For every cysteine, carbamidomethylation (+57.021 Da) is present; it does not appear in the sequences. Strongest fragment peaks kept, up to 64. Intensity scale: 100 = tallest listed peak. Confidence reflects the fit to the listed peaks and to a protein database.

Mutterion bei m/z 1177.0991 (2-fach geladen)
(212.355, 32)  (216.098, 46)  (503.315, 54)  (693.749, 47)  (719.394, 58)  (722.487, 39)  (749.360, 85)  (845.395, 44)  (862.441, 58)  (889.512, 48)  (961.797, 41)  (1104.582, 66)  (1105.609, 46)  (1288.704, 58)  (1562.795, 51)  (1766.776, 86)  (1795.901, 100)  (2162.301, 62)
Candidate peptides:
1. GTASQLSFDSALASQGLSEKDLK [highly likely]
Modified residues: none
Formula: C100H165N27O38
Backbone bonds with an ion: 5 of 22
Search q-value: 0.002
Observed mass: 2352.184 Da
Order not fixed by the main ion series: G1-L6, S7-A11, L12-A13, S14-L17, S18-E19, K20-K23
Assignments: 503.32 -> y4, 719.39 -> y6, 1104.58 -> y10, 1288.70 -> y12, 1795.90 -> y17

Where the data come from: Digestion: trypsin. Recorded with HCD fragmentation (instrument: Q Exactive).